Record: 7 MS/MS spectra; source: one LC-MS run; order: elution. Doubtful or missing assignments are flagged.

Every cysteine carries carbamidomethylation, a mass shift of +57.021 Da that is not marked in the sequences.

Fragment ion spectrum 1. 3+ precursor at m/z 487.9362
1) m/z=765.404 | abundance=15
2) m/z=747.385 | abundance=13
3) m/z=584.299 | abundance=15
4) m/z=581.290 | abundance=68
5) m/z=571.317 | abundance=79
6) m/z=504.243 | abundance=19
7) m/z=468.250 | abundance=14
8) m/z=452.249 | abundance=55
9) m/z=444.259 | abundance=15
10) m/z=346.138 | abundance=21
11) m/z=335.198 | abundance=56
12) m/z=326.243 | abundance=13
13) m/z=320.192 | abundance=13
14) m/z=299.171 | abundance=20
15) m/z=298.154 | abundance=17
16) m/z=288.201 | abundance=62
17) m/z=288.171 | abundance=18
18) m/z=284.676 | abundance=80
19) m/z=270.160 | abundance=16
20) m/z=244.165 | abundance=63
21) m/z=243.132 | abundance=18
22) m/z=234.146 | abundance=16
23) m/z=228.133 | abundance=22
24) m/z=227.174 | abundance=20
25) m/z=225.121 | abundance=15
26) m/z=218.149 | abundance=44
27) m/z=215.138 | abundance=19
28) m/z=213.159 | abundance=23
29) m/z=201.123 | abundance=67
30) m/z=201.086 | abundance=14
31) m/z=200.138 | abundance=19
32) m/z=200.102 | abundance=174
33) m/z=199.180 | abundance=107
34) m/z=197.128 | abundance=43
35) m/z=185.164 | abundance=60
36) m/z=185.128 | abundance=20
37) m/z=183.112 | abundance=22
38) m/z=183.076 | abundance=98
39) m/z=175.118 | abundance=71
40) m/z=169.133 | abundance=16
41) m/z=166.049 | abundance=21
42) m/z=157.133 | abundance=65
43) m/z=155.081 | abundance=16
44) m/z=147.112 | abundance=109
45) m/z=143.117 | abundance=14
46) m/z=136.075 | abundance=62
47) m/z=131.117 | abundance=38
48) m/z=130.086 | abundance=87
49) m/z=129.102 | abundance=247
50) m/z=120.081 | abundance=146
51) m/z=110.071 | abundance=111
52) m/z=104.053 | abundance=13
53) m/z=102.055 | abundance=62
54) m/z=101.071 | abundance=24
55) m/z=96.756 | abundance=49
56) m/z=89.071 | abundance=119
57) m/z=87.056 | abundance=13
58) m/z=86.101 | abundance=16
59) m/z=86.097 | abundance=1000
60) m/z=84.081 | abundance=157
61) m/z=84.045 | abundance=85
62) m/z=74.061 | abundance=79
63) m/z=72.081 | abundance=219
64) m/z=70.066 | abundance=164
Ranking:
1) TPGKEAIAIESFAK | almost certain
Share of listed intensity explained: 61%
Fragment matches: 70.066 = imm. P; 74.061 = y1(2+); 84.045 = imm. E-18; 84.081 = imm. K-17; 86.097 = imm. L/I; 102.055 = imm. E; 120.081 = imm. F; 129.102 = y1-18; 130.086 = y1-17; 147.112 = y1; 155.081 = internal PG; 157.133 = internal AI-28; 183.076 = internal EA-18; 183.112 = y3(2+); 185.128 = internal AI; 200.138 = y2-18; 201.086 = internal EA; 201.123 = y2-17; 215.138 = internal IE-28; 218.149 = y2; 225.121 = internal IE-18; 228.133 = a3; 243.132 = internal IE; 452.249 = y4; 581.290 = y5; 584.299 = b6; 765.404 = y7

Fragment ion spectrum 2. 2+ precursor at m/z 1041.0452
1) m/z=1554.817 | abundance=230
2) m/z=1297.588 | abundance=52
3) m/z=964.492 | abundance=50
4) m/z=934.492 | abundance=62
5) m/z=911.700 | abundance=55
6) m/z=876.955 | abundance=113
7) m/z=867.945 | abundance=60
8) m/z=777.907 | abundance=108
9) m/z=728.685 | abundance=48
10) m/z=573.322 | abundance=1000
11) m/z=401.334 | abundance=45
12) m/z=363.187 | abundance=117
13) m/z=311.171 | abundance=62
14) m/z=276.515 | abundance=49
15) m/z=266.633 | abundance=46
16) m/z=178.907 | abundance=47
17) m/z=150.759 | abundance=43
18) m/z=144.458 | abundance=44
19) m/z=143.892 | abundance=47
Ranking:
1) ITNPTPSQQQNVTVPISEK | about even
Fragment matches: 311.171 = b3-18; 363.187 = y3; 573.322 = y5; 777.907 = y14(2+); 867.945 = y16-18(2+); 876.955 = y16(2+); 1554.817 = y14

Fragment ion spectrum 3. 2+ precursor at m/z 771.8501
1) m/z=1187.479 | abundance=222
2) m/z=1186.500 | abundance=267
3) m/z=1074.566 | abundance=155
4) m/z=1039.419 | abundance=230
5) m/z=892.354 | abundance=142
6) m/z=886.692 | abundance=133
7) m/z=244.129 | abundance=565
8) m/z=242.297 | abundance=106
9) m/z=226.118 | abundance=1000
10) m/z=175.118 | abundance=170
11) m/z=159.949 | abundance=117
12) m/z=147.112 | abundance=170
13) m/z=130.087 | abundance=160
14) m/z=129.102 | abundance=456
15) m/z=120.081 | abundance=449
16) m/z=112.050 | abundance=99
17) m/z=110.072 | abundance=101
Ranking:
1) GSVLFEECNCLSK | highly likely
Share of listed intensity explained: 76%
Fragment matches: 120.081 = imm. F; 129.102 = y1-18; 130.087 = y1-17; 147.112 = y1; 226.118 = b3-18; 244.129 = b3; 892.354 = y7-18; 1039.419 = y8; 1186.500 = y9

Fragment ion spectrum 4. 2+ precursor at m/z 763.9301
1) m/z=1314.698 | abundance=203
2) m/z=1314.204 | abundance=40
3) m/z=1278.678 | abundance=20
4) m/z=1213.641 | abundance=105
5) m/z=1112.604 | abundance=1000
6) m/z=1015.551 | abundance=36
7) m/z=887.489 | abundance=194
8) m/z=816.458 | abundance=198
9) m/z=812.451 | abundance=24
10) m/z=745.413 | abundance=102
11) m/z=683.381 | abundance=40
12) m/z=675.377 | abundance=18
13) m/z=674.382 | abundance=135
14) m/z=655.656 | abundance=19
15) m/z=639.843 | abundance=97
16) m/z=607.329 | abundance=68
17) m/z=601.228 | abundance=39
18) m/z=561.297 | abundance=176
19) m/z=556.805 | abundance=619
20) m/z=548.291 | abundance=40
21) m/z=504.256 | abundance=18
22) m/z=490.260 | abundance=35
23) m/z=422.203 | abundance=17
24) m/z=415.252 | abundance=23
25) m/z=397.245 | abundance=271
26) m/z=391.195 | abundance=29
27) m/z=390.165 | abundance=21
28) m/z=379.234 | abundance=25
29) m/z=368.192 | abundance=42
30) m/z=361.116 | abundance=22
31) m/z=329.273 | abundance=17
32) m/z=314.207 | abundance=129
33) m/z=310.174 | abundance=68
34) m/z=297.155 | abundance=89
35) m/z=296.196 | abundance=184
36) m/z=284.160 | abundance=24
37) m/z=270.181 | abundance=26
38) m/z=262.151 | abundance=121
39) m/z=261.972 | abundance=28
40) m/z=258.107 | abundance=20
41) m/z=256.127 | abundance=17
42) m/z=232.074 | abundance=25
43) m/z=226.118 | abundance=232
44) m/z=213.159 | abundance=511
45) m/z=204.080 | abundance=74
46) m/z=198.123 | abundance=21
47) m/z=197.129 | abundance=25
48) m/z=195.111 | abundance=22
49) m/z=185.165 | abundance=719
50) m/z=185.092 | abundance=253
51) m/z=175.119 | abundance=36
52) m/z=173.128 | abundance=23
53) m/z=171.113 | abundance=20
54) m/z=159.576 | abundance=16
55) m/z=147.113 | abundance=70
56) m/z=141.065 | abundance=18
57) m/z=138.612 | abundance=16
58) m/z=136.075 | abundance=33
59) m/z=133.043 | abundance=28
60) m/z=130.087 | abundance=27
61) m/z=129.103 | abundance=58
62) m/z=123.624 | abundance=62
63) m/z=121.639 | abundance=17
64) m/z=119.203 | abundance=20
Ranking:
1) VITTPQAAAIAVESR | almost certain
Share of listed intensity explained: 79%
Fragment matches: 171.113 = internal AV; 175.119 = y1; 185.165 = a2; 198.123 = internal PQ-28; 213.159 = b2; 226.118 = internal PQ; 262.151 = y2; 296.196 = b3-18; 297.155 = internal PQA; 314.207 = b3; 368.192 = internal PQAA; 391.195 = y3; 397.245 = b4-18; 415.252 = b4; 490.260 = y4; 548.291 = y11-17(2+); 556.805 = y11(2+); 561.297 = y5; 607.329 = y12(2+); 674.382 = y6; 745.413 = y7; 816.458 = y8; 887.489 = y9; 1015.551 = y10; 1112.604 = y11; 1213.641 = y12; 1314.698 = y13

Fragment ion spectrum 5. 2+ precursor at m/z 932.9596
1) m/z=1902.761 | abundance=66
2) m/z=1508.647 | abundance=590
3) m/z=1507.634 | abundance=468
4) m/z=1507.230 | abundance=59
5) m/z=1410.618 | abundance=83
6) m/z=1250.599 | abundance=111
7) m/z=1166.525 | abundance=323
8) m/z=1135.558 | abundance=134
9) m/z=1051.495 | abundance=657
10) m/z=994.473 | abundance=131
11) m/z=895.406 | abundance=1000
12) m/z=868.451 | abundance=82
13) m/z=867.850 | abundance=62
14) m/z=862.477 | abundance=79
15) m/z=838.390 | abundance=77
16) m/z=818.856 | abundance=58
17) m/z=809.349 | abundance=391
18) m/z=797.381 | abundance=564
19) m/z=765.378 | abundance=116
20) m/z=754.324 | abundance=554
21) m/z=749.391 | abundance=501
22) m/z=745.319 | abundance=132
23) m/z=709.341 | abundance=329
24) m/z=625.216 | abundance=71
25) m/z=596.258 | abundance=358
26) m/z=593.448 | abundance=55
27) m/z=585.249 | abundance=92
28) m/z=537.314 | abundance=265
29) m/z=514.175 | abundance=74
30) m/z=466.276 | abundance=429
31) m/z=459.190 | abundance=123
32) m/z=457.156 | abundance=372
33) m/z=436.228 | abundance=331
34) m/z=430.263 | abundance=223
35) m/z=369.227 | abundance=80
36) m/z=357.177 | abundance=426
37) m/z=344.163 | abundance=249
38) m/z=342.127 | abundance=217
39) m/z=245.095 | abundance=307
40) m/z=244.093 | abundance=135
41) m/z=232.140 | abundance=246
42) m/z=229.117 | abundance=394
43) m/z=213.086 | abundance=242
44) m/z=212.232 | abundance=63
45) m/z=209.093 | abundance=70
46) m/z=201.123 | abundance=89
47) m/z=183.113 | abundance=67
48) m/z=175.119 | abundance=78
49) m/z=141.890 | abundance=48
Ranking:
1) ASIPM(ox)VDTGDIPDAPPPR | almost certain
Share of listed intensity explained: 19%
Fragment matches: 175.119 = y1; 369.227 = y3; 466.276 = y4; 537.314 = y5; 749.391 = y7; 765.378 = y15-64(2+); 797.381 = y15(2+); 862.477 = y8; 1250.599 = y12
Likely co-fragmented peptide: IDQPDEDGVGELCGFGR (2+, m/z 932.41): 229.117 = b2; 232.140 = y2; 357.177 = b3; 436.228 = y4; 596.258 = y5; 709.341 = y6; 838.390 = y7; 895.406 = y8; 994.473 = y9; 1051.495 = y10; 1166.525 = y11

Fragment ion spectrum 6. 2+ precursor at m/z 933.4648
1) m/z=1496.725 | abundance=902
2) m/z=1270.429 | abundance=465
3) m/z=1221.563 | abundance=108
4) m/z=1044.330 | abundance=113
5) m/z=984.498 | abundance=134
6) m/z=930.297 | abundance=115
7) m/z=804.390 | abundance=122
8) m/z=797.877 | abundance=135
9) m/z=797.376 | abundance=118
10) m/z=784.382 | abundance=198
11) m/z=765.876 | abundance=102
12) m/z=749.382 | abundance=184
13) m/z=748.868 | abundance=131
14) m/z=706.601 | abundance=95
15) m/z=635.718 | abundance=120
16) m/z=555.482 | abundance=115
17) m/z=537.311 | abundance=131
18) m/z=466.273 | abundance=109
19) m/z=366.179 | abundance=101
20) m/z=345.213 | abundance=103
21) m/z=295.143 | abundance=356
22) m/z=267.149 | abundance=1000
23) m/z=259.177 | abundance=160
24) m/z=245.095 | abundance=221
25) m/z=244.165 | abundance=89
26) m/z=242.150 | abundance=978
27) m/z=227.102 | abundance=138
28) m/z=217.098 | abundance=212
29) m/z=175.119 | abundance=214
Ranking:
1) AGLQPSNDVTVFYETPK | highly likely
Share of listed intensity explained: 38%
Fragment matches: 242.150 = b3; 244.165 = y2; 345.213 = y3; 748.868 = y13(2+); 784.382 = y6; 804.390 = y14-17(2+); 984.498 = y8; 1496.725 = y13

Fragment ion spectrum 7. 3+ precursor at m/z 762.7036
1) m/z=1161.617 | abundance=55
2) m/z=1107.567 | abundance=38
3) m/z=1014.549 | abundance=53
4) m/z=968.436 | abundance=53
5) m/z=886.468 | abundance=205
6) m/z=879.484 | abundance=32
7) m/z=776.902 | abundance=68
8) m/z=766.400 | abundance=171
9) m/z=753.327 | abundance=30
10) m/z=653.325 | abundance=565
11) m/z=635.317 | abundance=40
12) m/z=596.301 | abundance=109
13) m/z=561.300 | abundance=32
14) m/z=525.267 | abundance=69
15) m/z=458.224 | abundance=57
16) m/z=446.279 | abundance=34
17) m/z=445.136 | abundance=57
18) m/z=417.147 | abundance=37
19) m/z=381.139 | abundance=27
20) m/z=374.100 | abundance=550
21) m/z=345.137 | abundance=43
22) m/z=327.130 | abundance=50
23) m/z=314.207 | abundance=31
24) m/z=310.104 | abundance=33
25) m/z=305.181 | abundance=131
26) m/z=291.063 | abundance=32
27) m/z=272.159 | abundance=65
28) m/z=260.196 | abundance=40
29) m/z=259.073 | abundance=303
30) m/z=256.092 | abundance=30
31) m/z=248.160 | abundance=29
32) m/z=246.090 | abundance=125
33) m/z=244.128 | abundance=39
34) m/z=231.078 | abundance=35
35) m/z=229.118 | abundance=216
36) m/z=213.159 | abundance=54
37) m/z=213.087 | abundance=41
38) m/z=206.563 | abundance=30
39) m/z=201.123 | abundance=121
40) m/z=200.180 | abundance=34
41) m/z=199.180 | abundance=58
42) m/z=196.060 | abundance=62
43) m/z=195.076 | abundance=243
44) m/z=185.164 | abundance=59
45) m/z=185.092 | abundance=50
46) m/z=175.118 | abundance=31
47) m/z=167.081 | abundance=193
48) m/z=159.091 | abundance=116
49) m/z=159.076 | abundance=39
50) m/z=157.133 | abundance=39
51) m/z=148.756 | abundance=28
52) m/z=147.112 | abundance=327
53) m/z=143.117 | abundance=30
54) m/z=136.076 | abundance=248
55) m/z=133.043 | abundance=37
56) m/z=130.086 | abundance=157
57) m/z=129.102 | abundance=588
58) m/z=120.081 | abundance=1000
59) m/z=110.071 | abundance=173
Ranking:
1) EM(ox)DASAIVEYFKPLDDWLK | highly likely
Share of listed intensity explained: 62%
Fragment matches: 120.081 = imm. F; 129.102 = y1-18; 130.086 = y1-17; 136.076 = imm. Y; 147.112 = y1; 159.076 = internal AS; 159.091 = imm. W; 185.164 = internal IV-28; 201.123 = internal VE-28; 213.087 = b2-64; 213.159 = internal IV; 229.118 = internal VE; 259.073 = b2-18; 260.196 = y2; 272.159 = internal SAI; 345.137 = internal DASA; 374.100 = b3-18; 445.136 = b4-18; 446.279 = y3; 561.300 = y4; 776.902 = y12(2+); 886.468 = y7; 1014.549 = y8; 1161.617 = y9

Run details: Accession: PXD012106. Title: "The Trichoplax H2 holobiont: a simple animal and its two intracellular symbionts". Sample: Trichoplax sp. H2. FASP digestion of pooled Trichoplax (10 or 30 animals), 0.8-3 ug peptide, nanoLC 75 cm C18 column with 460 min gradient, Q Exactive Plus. Sample conditions: material: whole animals. Protease: trypsin. MS2 fragmentation method: HCD.